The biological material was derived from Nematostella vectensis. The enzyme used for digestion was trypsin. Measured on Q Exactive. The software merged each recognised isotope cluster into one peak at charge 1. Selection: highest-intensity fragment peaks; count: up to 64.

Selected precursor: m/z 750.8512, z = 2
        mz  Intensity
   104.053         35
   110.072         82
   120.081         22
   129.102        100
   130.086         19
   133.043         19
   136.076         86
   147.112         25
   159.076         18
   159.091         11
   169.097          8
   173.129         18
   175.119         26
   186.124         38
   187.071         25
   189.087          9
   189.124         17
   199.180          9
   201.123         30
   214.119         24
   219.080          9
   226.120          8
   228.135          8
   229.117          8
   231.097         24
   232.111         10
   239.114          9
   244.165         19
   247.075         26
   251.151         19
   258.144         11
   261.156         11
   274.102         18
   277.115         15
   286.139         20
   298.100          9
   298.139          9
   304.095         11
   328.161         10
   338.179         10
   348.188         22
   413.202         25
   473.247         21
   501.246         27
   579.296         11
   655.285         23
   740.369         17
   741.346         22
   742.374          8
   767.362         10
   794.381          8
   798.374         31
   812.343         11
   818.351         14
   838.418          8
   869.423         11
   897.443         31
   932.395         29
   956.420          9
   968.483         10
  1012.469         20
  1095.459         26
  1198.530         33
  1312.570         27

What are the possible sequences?
VTYHPEAVDADNLG
Estimated confidence: 99%

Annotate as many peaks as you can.
189.124 y2, 201.123 b2, 501.246 b4, 798.374 b7, 897.443 b8, 1012.469 b9, 1198.530 b11, 1312.570 b12, 286.139 y3-NH3, 173.129 a2, 473.247 a4, 298.139 int(PEA), 110.072 imm. H, 136.076 imm. Y

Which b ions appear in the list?
b2, b4, b7, b8, b9, b11 and b12.

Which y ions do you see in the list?
y2.